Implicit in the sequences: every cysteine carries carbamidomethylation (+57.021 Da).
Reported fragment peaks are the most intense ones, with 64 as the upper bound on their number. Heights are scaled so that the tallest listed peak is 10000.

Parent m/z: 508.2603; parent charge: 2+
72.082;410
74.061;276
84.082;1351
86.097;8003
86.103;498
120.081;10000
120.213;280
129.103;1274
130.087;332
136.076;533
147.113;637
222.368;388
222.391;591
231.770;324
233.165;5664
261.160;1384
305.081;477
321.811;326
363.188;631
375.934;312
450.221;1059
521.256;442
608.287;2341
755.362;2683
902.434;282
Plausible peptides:
- LFFSASSEK, probability 0.99
Theoretical neutral mass: 1014.5022 Da | Precursor error: +3.8 ppm | Share of listed intensity explained: 89% | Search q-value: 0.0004 | From protein: Uncharacterized protein (SMACR_05172, A0A8S8ZQX4) | Protein positions: 81-89 | Species: Sordaria macrospora | Residues the ladder does not order: S7-E8
What each peak is: 147.11 y1 +K; 363.19 y3 +SE; 450.22 y4 +S; 521.26 y5 +A; 608.29 y6 +S; 755.36 y7 +F; 902.43 y8 +F; 261.16 b2 +LF; 129.10 y1-H2O; 130.09 y1-NH3; 233.17 a2; 84.08 immonium K-NH3; 86.10 immonium L/I; 120.08 immonium F

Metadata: Organism(s): Sordaria macrospora. Conditions of this sample: genotype: wild type; medium: SWG medium. Proteins were subjected to digestion with trypsin. Which instrument and fragmentation? Q Exactive HF and HCD.